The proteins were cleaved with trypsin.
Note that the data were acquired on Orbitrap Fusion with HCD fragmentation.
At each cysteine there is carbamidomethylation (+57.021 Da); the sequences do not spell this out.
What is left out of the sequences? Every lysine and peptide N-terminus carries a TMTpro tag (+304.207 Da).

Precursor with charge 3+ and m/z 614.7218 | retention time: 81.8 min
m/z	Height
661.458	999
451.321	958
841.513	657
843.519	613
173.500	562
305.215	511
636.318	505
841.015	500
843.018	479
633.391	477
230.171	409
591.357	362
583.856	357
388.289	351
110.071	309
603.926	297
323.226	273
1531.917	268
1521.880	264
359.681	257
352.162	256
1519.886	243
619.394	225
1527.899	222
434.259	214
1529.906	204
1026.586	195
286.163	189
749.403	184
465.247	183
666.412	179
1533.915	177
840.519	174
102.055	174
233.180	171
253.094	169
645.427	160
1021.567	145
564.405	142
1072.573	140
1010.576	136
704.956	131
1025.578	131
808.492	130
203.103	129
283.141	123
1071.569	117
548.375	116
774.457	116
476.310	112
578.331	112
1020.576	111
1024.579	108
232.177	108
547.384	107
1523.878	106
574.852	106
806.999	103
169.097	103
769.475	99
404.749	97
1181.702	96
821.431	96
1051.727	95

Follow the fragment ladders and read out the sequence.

The neutral mass of the precursor (m/z 614.7218, 3+) is 1841.144 Da.

Stepping through the y ions from the C-terminus, beginning from water plus a proton (19.018):
y1 451.321: +432.303 = K(+304.21)
y2 564.405: +113.084 = L/I
y3 661.458: +97.053 = P
From the last y ion up to MH+: 1180.69 = a gap (residues unknown)

Start at 1.007 (a proton) and follow the b series from the N-terminus:
b1 434.259: +433.252 = E with the terminal +304.21
b3 636.318: +202.059 = a gap that fits A + M, or D + S (order open)
b4 749.403: +113.085 = L/I
b5 1181.702: +432.299 = K(+304.21)
(MH+ - H2O) less the final b ion: 642.44 = a gap (residues unknown)

Result: E<gap 202.059>LKPLK, incomplete where a mass is shown. L stands for leucine or isoleucine, which have the same mass.

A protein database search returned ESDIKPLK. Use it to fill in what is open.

SD accounts for the 202.059 gap (calc. 202.059).
Calculated mass 1841.144 Da; observed 1841.144 Da.

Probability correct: 0.99
What each peak is: 451.321 -> y1+, 564.405 -> y2+, 661.458 -> y3+, 547.384 -> y4++, 603.926 -> y5++, 704.956 -> y7++, 434.259 -> b1+, 636.318 -> b3+, 749.403 -> b4+, 1181.702 -> b5+, 591.357 -> b5++, 102.055 -> Imm-E, 305.215 -> whole tag